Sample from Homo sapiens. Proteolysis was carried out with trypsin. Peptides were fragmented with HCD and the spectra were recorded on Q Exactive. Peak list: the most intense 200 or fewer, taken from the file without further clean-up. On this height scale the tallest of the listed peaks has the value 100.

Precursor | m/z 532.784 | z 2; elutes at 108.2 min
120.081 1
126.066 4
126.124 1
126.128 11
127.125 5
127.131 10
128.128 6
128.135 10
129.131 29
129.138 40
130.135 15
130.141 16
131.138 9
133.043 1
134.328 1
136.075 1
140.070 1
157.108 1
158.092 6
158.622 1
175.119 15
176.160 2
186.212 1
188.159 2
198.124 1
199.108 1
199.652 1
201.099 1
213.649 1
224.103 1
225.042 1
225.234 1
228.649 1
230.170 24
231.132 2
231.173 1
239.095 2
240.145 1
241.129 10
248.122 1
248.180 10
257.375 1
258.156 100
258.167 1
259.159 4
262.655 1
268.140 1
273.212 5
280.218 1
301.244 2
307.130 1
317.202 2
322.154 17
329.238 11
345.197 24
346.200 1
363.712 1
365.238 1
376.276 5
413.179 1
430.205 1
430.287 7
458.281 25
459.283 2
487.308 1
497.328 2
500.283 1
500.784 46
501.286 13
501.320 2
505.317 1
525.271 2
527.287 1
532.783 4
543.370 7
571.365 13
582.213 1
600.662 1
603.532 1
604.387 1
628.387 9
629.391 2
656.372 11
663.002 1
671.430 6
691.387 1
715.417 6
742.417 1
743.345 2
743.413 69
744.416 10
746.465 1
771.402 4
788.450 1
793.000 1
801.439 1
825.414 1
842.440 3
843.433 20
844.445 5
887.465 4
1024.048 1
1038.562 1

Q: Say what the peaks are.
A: 175.119 -> y1 +R | 322.154 -> y2 +M(ox) | 345.197 -> b1 +(tmt)-D | 458.281 -> b2 +L | 571.365 -> b3 +I | 628.387 -> b4 +G | 743.413 -> b5 +D | 157.108 -> y1-H2O | 158.092 -> y1-NH3 | 258.156 -> y2-CH4SO | 430.205 -> y4-CH4SO | 239.095 -> y4-NH3(2+) | 656.372 -> y6-CH4SO | 317.202 -> a1 | 430.287 -> a2 | 543.370 -> a3 | 715.417 -> a5 | 500.784 -> parent-CH4SO(2+) | 532.783 -> parent(2+) | 230.170 -> cleaved tag | 126.124 -> tag reporter | 126.128 -> tag reporter | 127.125 -> tag reporter | 127.131 -> tag reporter | 128.128 -> tag reporter | 128.135 -> tag reporter | 129.131 -> tag reporter | 129.138 -> tag reporter | 130.135 -> tag reporter | 130.141 -> tag reporter | 131.138 -> tag reporter | 231.173 -> cleaved tag+i | 259.159 -> y2-CH4SO+i | 346.200 -> b1+i | 459.283 -> b2+i | 501.286 -> parent-CH4SO(2+)+i | 629.391 -> b4+i | 744.416 -> b5+i

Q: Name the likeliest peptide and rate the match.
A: (tmt)-DLIGDM(ox)R 0.99

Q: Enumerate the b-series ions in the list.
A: b1, b2, b3, b4 and b5.

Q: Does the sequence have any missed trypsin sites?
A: No site was missed.

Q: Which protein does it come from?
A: Annexin A10 (ANXA10, Q9UJ72), residues 66 to 72.

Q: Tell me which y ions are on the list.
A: y1 and y2.